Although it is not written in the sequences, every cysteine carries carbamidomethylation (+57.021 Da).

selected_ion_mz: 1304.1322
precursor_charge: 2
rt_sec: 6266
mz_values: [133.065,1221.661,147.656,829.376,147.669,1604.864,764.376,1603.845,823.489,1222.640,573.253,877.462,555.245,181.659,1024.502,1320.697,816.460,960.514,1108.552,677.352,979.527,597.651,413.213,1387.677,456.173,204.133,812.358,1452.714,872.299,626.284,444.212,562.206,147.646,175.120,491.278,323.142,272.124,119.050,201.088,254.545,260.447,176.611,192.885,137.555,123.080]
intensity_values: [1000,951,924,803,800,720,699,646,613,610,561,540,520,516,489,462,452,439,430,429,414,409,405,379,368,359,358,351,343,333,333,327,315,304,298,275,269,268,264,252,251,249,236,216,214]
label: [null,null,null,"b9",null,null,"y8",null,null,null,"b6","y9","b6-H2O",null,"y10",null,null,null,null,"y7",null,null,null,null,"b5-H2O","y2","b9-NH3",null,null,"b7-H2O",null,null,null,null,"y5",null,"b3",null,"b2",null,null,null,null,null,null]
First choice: AEASDVANAVLDGADALM(ox)LSGETSVGK
Conf.: probable, 90%
Competing matches: none found
Mods: oxidation on M18
Calculated monoisotopic mass: 2606.2381 Da
Bond coverage: 10 of 26
Species: Mycobacterium tuberculosis
Measured neutral mass: 2606.250 Da

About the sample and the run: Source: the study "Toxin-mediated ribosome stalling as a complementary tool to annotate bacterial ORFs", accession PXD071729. The sample comes from Mycobacterium tuberculosis H37Rv. Proteins were digested with trypsin. Which instrument? Orbitrap Eclipse.